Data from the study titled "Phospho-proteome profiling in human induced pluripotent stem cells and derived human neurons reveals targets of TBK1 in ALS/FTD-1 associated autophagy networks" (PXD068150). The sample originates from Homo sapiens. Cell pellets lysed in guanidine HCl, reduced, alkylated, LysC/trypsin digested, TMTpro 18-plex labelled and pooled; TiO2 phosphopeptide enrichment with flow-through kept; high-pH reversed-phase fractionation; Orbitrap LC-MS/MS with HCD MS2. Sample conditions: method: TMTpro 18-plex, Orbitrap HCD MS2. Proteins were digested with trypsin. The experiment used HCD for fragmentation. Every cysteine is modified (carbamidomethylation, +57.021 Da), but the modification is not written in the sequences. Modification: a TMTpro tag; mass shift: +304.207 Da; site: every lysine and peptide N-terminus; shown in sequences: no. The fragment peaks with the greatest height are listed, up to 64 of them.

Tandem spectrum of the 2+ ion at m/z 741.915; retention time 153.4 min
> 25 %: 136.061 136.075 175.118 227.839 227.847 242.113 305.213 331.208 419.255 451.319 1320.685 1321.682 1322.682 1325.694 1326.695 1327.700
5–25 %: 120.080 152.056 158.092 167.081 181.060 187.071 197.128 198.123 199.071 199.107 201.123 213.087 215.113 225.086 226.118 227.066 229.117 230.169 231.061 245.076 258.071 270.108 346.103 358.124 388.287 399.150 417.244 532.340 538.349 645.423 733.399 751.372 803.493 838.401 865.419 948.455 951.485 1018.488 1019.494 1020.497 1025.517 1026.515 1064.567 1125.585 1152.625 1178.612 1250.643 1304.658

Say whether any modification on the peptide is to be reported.
No, there is none to report.

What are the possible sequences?
NLLSAYGEVGR 99%

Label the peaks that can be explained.
y1 = 175.118, imm(Y) = 136.075, y3 = 331.208, whole tag = 305.213, b1 = 419.255, b2 = 532.340, b5 = 803.493, y1-NH3 = 158.092, y8 = 838.401, y10 = 1064.567, b3 = 645.423, y9 = 951.485, y2-NH3 = 215.113, p-NH3 2+ = 733.399, y7 = 751.372, b8 = 1152.625

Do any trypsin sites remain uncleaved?
Count: 0.

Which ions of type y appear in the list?
y1, y3, y7, y8, y9 and y10.

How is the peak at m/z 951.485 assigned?
m/z 951.485 is assigned as y9, that is, the last 9 residues (LSAYGEVGR), charge 1+.